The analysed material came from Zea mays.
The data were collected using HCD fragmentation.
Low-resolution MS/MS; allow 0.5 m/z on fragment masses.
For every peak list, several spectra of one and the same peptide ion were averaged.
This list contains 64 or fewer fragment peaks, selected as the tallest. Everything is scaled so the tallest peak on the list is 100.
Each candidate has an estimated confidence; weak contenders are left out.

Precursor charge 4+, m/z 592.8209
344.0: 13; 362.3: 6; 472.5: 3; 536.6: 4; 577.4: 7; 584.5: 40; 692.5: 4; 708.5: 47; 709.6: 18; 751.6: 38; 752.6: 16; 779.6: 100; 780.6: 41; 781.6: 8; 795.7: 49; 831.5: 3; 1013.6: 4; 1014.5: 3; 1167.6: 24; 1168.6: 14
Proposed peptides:
* IERPLVAPPVEPGHDAATGVQSK 0.90
Formula: C104H170N30O33; Residues whose order the peaks leave open: I1-V6, P8-E11, P12-G13, H14-V20, Q21-K23
Peak assignments: 362.3 = y3 +QSK, 1013.6 = y10, 1167.6 = y12 +PG, 584.5 = y12^2, 795.7 = y16^2, 708.5 = b6, 779.6 = b7 +A, 751.6 = a7, 709.6 = b6 isotope, 780.6 = b7 isotope, 1168.6 = y12 isotope